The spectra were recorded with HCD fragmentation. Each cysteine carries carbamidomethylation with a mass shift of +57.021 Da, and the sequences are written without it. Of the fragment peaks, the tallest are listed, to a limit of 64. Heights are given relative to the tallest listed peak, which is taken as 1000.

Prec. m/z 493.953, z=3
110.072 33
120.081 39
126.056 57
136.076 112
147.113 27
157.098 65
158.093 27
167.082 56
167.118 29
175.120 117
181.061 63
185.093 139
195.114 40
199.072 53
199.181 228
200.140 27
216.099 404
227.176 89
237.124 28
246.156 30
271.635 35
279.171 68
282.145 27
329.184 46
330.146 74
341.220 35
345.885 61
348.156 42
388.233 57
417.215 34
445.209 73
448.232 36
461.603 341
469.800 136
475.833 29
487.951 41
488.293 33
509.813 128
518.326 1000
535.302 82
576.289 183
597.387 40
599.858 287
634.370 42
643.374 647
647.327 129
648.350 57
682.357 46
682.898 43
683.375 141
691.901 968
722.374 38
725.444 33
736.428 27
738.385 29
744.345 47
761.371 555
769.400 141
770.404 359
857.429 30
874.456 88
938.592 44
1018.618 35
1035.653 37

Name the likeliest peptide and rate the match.
PPSYPPVQVIRAR
Conf.: confident
Competing matches: none close

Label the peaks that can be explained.
136.076 -> imm. Y, 157.098 -> int(PS-CO), 158.093 -> y1-NH3, 167.082 -> int(PS-H2O), 167.118 -> a2, 175.120 -> y1, 185.093 -> int(PS), 195.114 -> b2, 246.156 -> y2, 282.145 -> b3, 330.146 -> int(PSY-H2O), 341.220 -> int(QVI), 348.156 -> int(PSY), 417.215 -> a4, 445.209 -> b4, 461.603 -> y12(3+), 469.800 -> y8(2+), 487.951 -> parent-H2O(3+), 509.813 -> y9-NH3(2+), 518.326 -> y9(2+), 597.387 -> y5-NH3, 599.858 -> y10(2+), 634.370 -> y11-H2O(2+), 643.374 -> y11(2+), 682.898 -> y12-H2O(2+), 691.901 -> y12(2+), 725.444 -> y6-NH3, 738.385 -> b7, 938.592 -> y8, 1018.618 -> y9-NH3, 1035.653 -> y9